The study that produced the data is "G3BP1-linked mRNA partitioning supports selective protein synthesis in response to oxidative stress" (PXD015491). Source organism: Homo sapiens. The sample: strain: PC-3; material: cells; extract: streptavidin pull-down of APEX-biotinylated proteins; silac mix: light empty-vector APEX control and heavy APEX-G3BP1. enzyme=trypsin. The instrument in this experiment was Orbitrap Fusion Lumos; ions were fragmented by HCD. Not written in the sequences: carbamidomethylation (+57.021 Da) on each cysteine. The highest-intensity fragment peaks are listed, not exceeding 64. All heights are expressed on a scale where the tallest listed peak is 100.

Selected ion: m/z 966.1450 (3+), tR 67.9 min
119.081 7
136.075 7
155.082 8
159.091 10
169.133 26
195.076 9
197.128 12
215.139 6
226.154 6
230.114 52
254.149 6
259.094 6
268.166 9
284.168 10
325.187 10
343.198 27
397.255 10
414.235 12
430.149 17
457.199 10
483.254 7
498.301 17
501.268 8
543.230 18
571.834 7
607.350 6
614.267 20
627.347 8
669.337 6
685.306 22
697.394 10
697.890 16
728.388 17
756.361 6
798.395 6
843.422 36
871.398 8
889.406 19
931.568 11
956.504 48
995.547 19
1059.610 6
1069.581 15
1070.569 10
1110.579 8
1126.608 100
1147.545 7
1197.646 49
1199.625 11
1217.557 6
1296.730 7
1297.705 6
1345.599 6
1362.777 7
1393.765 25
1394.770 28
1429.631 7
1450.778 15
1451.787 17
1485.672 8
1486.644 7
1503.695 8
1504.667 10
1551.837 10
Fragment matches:
mz,ion
284.17,y(2)
397.26,y(3)
498.30,y(4)
627.35,y(5)
728.39,y(6)
843.42,y(7)
956.50,y(8)
1069.58,y(9)
1126.61,y(10)
1197.65,y(11)
1296.73,y(12)
1393.77,y(13)
697.39,y(13)^2
1450.78,y(14)
1551.84,y(15)
230.11,b(2)
343.20,b(3)
414.24,b(4)
501.27,b(5)
889.41,b(8)
1345.60,b(12)
325.19,b(3)-H2O
483.25,b(5)-H2O
669.34,b(6)-H2O
756.36,b(7)-H2O
871.40,b(8)-H2O
1429.63,b(13)-NH3
1485.67,b(14)-H2O
1486.64,b(14)-NH3
155.08,int(GP)
169.13,int(PV-CO)
197.13,int(PV)
215.14,int(TL)
254.15,int(GPV)
259.09,int(EE)
268.17,int(PVA)
159.09,immonium W
697.89,y(13)^2 iso1
1394.77,y(13) iso1
1451.79,y(14) iso1
Best match: TQLASWSDPTEETGPVAGILDTETLEK(+8.01) (0.99)
Molecular formula: C119[13C]6H198N28[15N]2O48
Theoretical neutral mass: 2895.4117 Da
Backbone bonds with an ion: 19 of 26
Protein match: Plectin (PLEC, Q15149)
Location: 4402-4428
Organism: Homo sapiens